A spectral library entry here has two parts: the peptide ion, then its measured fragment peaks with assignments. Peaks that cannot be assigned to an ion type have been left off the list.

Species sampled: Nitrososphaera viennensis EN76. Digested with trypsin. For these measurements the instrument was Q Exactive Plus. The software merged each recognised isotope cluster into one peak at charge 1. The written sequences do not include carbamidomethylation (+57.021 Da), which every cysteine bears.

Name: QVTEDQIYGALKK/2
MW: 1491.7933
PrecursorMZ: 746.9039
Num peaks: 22
129.102 77 y_1-H2O
130.087 5 y_1-NH3
147.113 39 y_1
200.139 100 a_2
210.124 20 b_2-H2O
211.108 12 b_2-NH3
228.134 30 b_2
231.097 17 int(TE)
275.209 42 y_2
312.156 12 b_3-NH3
346.124 16 int(TED)
388.295 6 y_3
516.350 37 y_5
679.414 62 y_6
737.899 34 precursor-H2O++
738.389 38 precursor-NH3++
792.504 10 y_7
903.519 8 y_8-NH3
920.544 18 y_8
1035.580 28 y_9
1164.616 11 y_10
1265.670 86 y_11
Posterior probability: 0.99